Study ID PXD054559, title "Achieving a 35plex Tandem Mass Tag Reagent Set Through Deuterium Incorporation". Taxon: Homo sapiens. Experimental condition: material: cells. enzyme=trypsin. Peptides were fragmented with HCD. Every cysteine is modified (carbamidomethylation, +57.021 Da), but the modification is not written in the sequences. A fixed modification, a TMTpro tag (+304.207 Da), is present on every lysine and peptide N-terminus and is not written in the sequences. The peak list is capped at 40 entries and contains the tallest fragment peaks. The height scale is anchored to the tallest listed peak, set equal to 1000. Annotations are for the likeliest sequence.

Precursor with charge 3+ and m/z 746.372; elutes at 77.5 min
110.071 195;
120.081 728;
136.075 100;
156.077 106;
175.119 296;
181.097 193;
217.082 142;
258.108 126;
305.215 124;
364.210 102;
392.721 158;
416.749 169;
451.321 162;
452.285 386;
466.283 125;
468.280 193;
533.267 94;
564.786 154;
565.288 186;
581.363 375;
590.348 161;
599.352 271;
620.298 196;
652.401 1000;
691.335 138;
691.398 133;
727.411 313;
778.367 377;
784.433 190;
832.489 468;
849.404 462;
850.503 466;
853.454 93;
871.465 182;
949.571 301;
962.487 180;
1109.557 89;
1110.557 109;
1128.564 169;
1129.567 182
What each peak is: y1 +R at 175.119, y5 at 533.267, y6 +S at 620.298, y7 +A at 691.335, y8 +S at 778.367, y9 +A at 849.404, y10 +L at 962.487, y11 +F at 1109.557, b1 +F at 452.285, b2 +F at 599.352, b3 +Q at 727.411, b4 +G at 784.433, b5 +S at 871.465, b7 +QE at 1128.564, b5-H2O at 853.454, b7-H2O at 1110.557, int(QE) at 258.108, Imm-F at 120.081, intact tag at 305.215, b7+i at 1129.567
First choice: FFQGSQEFLASASASAER
How sure: 90%
Other possibilities: none
Modifications: only the fixed ones | Chemical formula: C93[13C]7H150N24[15N]2O32 | Share of listed intensity explained: 49% | Protein match: Zinc finger CCCH-type antiviral protein 1 (ZC3HAV1, Q7Z2W4) | Residues the ladder does not order: Q6-E7, A14-E17